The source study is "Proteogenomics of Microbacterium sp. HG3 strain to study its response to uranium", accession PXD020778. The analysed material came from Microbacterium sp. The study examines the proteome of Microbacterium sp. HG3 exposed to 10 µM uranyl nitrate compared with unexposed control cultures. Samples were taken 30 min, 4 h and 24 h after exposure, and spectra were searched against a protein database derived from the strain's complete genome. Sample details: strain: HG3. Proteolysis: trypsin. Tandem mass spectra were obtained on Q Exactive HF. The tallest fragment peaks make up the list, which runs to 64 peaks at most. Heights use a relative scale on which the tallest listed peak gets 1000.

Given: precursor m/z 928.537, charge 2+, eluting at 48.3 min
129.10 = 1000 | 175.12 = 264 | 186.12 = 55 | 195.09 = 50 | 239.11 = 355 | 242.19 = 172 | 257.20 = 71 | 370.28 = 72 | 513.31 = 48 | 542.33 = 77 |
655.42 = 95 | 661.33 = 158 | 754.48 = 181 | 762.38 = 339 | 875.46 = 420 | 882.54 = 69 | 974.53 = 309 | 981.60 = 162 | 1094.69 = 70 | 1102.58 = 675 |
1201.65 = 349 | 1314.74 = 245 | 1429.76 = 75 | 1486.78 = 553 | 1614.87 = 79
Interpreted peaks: 175.12 y1 +R; 661.33 y6; 762.38 y7 +T; 875.46 y8 +I; 974.53 y9 +V; 1102.58 y10 +Q; 1201.65 y11 +V; 1314.74 y12 +L; 1429.76 y13 +D; 1486.78 y14 +G; 1614.87 y15 +K; 242.19 b2 +IK; 370.28 b3 +K; 542.33 b5 +GD; 655.42 b6 +L; 754.48 b7 +V; 882.54 b8 +Q; 981.60 b9 +V; 1094.69 b10 +I; 186.12 internal-KG; 257.20 internal-KK
Candidate peptides: {"IKKGDLVQVITGATQER": "firm, 99%"}
PTMs: none | Calculated monoisotopic mass: 1855.0527 Da | Matched intensity: 76% | Backbone bonds with an ion: 11 of 16 | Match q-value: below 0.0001 | Residues the ladder does not order: I1-K2, G12-E16